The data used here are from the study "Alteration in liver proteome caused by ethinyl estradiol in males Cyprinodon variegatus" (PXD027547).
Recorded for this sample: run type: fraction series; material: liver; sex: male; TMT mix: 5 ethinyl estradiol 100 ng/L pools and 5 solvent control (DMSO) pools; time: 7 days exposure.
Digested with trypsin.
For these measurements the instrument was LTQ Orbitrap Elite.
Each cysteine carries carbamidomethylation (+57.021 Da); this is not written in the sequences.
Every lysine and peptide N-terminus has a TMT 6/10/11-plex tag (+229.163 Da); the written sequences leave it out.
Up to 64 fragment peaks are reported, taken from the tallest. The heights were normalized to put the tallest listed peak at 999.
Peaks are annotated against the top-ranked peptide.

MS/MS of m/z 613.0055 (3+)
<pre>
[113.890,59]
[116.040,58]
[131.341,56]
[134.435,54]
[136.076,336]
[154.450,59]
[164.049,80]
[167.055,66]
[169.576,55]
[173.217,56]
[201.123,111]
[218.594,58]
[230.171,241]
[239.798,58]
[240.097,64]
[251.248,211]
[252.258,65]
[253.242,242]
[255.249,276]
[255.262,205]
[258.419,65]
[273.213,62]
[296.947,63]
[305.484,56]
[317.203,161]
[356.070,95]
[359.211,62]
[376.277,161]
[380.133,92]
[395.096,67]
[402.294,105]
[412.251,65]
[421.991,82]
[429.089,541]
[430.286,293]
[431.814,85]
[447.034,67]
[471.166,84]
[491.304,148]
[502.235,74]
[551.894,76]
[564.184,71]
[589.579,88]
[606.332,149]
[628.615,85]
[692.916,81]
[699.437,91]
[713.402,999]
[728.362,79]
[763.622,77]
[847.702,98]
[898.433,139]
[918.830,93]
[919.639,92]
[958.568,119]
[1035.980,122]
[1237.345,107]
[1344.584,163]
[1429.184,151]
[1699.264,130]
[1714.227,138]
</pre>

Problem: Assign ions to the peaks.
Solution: [(376.28, "y1"), (491.30, "y2"), (606.33, "y3"), (898.43, "y5"), (317.20, "b1"), (430.29, "b2"), (713.40, "b5"), (402.29, "a2"), (136.08, "immonium Y"), (230.17, "tag ion")]

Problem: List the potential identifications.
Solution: SIPADIIYEDDK (prob. 0.99)

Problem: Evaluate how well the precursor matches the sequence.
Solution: Error in ppm: +1.3 (calculated m/z 613.0047).

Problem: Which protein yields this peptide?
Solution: Histidine triad nucleotide binding protein 2 (A0A3Q2D3Z7), residues 55 to 66 (shared; other genes: 2).